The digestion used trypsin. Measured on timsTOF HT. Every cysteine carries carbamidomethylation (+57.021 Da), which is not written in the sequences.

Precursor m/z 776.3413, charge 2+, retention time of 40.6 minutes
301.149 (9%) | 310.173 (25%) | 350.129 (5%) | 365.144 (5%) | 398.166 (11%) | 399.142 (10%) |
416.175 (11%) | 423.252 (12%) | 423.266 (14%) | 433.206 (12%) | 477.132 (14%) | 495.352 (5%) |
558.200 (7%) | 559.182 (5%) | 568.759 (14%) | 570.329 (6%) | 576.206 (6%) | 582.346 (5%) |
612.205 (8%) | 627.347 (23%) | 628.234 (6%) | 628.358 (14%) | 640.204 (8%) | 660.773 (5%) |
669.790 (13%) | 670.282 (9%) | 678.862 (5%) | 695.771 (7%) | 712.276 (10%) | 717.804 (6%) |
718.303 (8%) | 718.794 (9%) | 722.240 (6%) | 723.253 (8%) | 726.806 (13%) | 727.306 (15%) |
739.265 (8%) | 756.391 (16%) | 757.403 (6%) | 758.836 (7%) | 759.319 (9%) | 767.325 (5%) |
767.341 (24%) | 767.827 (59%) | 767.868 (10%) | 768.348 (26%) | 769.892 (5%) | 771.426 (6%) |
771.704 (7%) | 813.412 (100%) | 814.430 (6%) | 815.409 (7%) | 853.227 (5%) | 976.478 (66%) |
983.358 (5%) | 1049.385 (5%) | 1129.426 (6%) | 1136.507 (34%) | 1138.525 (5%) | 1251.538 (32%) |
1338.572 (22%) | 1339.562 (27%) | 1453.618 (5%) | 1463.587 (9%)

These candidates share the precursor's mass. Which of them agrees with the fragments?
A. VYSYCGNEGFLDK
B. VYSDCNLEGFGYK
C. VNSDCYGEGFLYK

Answer: C
Matched ions (b and y): 1 for A, 4 for B and 18 for C.

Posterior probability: 0.99
Assigned peaks: 301.149 -> b3; 310.173 -> y2; 398.166 -> b4-18; 416.175 -> b4; 423.266 -> y3; 558.200 -> b5-18; 559.182 -> b5-17; 568.759 -> y9^2; 570.329 -> y4; 576.206 -> b5; 627.347 -> y5; 660.773 -> y11-18^2; 669.790 -> y11^2; 717.804 -> y12-18^2; 718.303 -> y12-17^2; 722.240 -> b6-17; 726.806 -> y12^2; 727.306 -> y12^2 isotope; 739.265 -> b6; 756.391 -> y6; 767.341 -> precursor-18^2; 767.827 -> precursor-17^2; 813.412 -> y7; 976.478 -> y8; 1129.426 -> b10; 1136.507 -> y9; 1251.538 -> y10; 1338.572 -> y11